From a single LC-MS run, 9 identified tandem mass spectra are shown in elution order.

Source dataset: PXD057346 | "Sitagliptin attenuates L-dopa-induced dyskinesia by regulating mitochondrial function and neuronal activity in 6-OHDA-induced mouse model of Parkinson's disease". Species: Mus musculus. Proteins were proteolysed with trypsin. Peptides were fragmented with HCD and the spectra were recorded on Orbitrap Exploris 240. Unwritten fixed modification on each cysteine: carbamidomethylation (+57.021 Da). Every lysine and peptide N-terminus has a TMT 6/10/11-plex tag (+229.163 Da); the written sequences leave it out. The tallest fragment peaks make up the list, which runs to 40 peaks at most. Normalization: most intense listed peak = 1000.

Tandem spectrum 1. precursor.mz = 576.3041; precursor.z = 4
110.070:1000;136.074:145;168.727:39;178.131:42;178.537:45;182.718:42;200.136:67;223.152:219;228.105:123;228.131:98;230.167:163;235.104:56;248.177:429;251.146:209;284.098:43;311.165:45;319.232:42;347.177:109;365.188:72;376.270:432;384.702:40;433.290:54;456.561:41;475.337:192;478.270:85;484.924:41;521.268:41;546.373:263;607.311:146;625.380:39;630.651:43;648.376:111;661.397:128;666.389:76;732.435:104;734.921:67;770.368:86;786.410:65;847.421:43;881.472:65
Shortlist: {"HLNLEYHSSM(ox)IADAVK": 0.90}
Formula: C96[13C]8H166N24[15N]2O30S
Protein's organism: Mus musculus
Fragment ions: 110.07 -> H immonium, 136.07 -> Y immonium, 200.14 -> internal LN-28, 228.13 -> internal LN, 230.17 -> intact tag, 376.27 -> y1, 475.34 -> y2, 546.37 -> y3, 661.40 -> y4, 732.44 -> y5

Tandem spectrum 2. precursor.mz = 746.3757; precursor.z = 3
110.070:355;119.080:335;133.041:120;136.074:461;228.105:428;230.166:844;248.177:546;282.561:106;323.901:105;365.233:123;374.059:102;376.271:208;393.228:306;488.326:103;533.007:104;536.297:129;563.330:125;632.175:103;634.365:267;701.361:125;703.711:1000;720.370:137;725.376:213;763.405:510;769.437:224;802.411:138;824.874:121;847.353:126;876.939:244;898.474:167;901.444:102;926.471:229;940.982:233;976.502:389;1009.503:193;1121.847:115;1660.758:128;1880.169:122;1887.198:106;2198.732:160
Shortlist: {"YLGAEYM(ox)QSVGNM(ox)RK": 0.90}
Formula: C91[13C]8H159N23[15N]2O29S2
Protein's organism: Mus musculus
Fragment ions: 136.07 -> Y immonium, 230.17 -> intact tag, 365.23 -> a1, 376.27 -> y1, 393.23 -> b1, 563.33 -> b3, 634.37 -> b4, 763.41 -> b5, 898.47 -> a6, 926.47 -> b6, 1009.50 -> b7-64

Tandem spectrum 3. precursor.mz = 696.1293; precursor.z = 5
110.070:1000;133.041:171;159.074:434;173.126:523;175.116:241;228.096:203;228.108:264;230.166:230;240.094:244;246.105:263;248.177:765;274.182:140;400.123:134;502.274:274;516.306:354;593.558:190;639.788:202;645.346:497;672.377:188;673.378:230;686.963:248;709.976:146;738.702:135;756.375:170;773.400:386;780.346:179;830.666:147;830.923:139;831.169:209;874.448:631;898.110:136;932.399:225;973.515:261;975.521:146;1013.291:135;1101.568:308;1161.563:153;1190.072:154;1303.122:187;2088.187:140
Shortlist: {"TGSIQQCVSHGYAFSQEEHGAVTQEEIVR": 0.90}
Formula: C145[13C]4H231N42[15N]O51S
Protein's organism: Mus musculus
Fragment ions: 110.07 -> H immonium, 133.04 -> C(cam) immonium, 175.12 -> y1, 230.17 -> intact tag, 274.18 -> y2, 516.31 -> y4, 645.35 -> y5, 756.38 -> y6-17, 773.40 -> y6, 874.45 -> y7, 973.52 -> y8, 1101.57 -> y10

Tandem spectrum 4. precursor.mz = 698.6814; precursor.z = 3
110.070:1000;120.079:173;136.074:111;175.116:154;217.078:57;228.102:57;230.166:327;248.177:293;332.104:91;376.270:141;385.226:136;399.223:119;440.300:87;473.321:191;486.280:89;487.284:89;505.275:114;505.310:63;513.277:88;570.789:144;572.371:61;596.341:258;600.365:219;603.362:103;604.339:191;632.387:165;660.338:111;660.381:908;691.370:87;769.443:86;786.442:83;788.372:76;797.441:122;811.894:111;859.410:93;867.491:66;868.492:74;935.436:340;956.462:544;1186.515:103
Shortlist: {"SSTVSEDVEATVPM(ox)LQR": 0.90}
Formula: C84[13C]4H149N22[15N]O33S
Protein's organism: Mus musculus
Fragment ions: 175.12 -> y1, 230.17 -> intact tag, 505.28 -> b3, 596.34 -> y5-64, 604.34 -> b4, 660.34 -> y5, 691.37 -> b5, 867.49 -> y8-64, 935.44 -> b7

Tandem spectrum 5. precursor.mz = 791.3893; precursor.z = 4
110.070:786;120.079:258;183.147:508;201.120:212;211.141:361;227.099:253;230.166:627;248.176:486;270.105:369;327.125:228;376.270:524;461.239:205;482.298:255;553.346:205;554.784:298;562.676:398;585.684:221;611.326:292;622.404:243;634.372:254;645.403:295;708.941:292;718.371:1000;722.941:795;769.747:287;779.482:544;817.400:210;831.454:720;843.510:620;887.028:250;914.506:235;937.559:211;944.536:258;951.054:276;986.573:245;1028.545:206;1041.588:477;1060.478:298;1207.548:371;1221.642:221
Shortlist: {"GCHNSPLLLCTSGPGDPEPLLGTVSQAR": 0.90}
Formula: C131[13C]4H221N38[15N]O44S2
Protein's organism: Mus musculus
Fragment ions: 110.07 -> H immonium, 230.17 -> intact tag, 270.11 -> internal PGD, 327.13 -> internal GPGD, 461.24 -> y4, 554.78 -> b8^2, 611.33 -> b9^2, 718.37 -> y7, 831.45 -> y8, 944.54 -> y9, 1041.59 -> y10, 1221.64 -> b9

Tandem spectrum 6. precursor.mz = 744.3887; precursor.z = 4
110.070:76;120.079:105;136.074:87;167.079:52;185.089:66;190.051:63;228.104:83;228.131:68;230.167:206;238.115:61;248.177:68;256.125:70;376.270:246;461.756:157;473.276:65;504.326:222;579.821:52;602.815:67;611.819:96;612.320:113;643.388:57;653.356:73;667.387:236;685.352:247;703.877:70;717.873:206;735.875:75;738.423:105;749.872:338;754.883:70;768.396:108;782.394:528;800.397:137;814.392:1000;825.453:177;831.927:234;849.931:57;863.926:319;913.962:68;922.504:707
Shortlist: {"M(ox)DKNASTFEEVVQVPSAYQK": 0.99}
Formula: C123[13C]12H215N28[15N]3O41S
Protein's organism: Mus musculus
Fragment ions: 120.08 -> F immonium, 136.07 -> Y immonium, 167.08 -> internal PS-18, 185.09 -> internal PS, 228.13 -> internal VQ, 230.17 -> intact tag, 238.12 -> internal PSA-18, 256.13 -> internal PSA, 376.27 -> y1, 461.76 -> y6^2, 504.33 -> y2, 602.82 -> b7-18^2, 611.82 -> b7^2, 612.32 -> b7^2+i, 667.39 -> y3, 685.35 -> b8^2, 738.42 -> y4, 749.87 -> b9^2, 814.39 -> b10^2, 825.45 -> y5, 863.93 -> b11^2, 922.50 -> y6

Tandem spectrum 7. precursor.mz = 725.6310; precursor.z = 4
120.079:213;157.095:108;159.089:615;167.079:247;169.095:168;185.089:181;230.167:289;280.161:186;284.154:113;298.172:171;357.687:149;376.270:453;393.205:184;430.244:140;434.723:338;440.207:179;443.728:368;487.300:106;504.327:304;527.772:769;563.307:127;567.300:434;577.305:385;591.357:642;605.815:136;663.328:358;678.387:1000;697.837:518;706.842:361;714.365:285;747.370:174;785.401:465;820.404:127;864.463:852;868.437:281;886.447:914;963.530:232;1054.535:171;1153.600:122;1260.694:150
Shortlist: {"AEHFATPAVGDSVQPSLVWSSQK": 0.99}
Formula: C125[13C]8H205N31[15N]2O39
Protein's organism: Mus musculus
Fragment ions: 120.08 -> F immonium, 157.10 -> internal VG, 159.09 -> W immonium, 167.08 -> internal PS-18, 169.10 -> internal PA, 185.09 -> internal PS, 230.17 -> intact tag, 280.16 -> internal PSL-18, 284.15 -> b3^2, 298.17 -> internal PSL, 357.69 -> b4^2, 376.27 -> y1, 393.21 -> b5^2, 430.24 -> b2, 434.72 -> b6-18^2, 440.21 -> internal PAVGD, 443.73 -> b6^2, 487.30 -> y2-17, 504.33 -> y2, 527.77 -> b8^2, 567.30 -> b3, 577.31 -> b9^2, 591.36 -> y3, 605.82 -> b10^2, 663.33 -> b11^2, 678.39 -> y4, 697.84 -> b12-18^2, 706.84 -> b12^2, 714.37 -> b4, 747.37 -> b13-18^2, 785.40 -> b5, 820.40 -> b14^2, 864.46 -> y5, 868.44 -> b6-18, 886.45 -> b6, 963.53 -> y6, 1054.54 -> b8, 1153.60 -> b9, 1260.69 -> y9

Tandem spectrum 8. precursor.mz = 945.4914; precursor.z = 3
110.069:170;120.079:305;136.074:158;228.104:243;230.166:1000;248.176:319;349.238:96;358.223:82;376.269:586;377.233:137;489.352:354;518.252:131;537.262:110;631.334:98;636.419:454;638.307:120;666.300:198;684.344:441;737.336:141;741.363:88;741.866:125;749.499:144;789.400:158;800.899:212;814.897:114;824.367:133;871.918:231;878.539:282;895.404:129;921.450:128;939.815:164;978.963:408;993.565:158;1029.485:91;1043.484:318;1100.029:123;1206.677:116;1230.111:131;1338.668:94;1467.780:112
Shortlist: {"FCEASAKDNFNVDEIFLK": 0.99}
Formula: C120[13C]12H203N26[15N]3O37S
Protein's organism: Mus musculus
Fragment ions: 120.08 -> F immonium, 230.17 -> intact tag, 349.24 -> a1, 376.27 -> y1, 377.23 -> b1, 489.35 -> y2, 537.26 -> b2, 636.42 -> y3, 638.31 -> a3, 666.30 -> b3, 684.34 -> b8^2, 737.34 -> b4, 741.36 -> b9^2, 741.87 -> b9^2+i, 749.50 -> y4, 814.90 -> b10^2, 824.37 -> b5, 871.92 -> b11^2, 878.54 -> y5, 895.40 -> b6, 921.45 -> b12^2, 939.82 -> precursor-17^3, 978.96 -> b13^2, 993.57 -> y6, 1043.48 -> b14^2, 1100.03 -> b15^2, 1206.68 -> y8, 1467.78 -> y10

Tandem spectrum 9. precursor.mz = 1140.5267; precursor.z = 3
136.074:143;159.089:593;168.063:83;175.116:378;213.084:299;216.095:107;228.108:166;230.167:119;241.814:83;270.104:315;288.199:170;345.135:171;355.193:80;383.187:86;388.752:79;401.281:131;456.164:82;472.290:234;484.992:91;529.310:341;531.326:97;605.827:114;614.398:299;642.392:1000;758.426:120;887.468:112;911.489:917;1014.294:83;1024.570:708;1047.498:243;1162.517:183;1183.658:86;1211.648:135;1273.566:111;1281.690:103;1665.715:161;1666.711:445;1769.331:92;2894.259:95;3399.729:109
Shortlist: {"LEGLPGDLWASQEEPDYQDCEDLEIIR": 0.99}
Formula: C146[13C]4H228N35[15N]O53S
Protein's organism: Mus musculus
Fragment ions: 136.07 -> Y immonium, 159.09 -> W immonium, 175.12 -> y1, 213.08 -> internal PD, 216.10 -> internal SQ, 230.17 -> intact tag, 270.10 -> internal PGD, 288.20 -> y2, 345.14 -> internal SQE, 383.19 -> internal LPGD, 401.28 -> y3, 472.29 -> b2, 529.31 -> b3, 614.40 -> a4, 642.39 -> b4, 758.43 -> y6, 887.47 -> y7, 911.49 -> b7, 1024.57 -> b8, 1047.50 -> y8, 1162.52 -> y9, 1281.69 -> b10, 1665.72 -> y13